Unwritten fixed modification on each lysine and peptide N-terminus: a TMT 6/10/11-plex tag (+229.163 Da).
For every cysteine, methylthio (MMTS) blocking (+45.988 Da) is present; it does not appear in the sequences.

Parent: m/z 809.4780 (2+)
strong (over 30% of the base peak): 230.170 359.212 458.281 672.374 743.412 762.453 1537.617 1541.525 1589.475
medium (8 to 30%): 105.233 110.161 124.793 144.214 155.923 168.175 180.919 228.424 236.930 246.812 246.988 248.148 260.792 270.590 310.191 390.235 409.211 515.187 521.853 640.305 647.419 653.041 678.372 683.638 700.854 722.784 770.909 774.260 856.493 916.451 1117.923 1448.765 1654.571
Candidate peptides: {"EVVDAIIESGK": "99%"}
Chemical formula: C66[13C]8H126N14[15N]2O23
Calculated mass: 1616.9391 Da
Error: +1.5 ppm
Explained intensity: 31%
Cleavages seen: 5 of 10
From protein: LanC-like protein 2 (LANCL2, A0A5F9CYI7)
Organism: Oryctolagus cuniculus
Neutral mass: 1616.941 Da
Ions assigned: 762.45 -> y5 | 359.21 -> b1 | 458.28 -> b2 | 672.37 -> b4 | 743.41 -> b5 | 856.49 -> b6 | 230.17 -> intact tag

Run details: The sample was taken from Oryctolagus cuniculus. LV myocardium lysed in SDC/urea, TCEP/MMTS, acetone precipitation, Lys-C/trypsin digestion, TMT 10-plex labelling and pooling, high-pH reversed-phase fractionation, microflow (HALO C18, 1 mm) or nanoflow LC on Q Exactive Plus, positive mode MS2. Sample details: strain: New Zealand White; material: left ventricular myocardium; tmt channels: daunorubicin-treated and saline control, 3 animals each. Proteins were cut into peptides with trypsin. The method of fragmentation was HCD.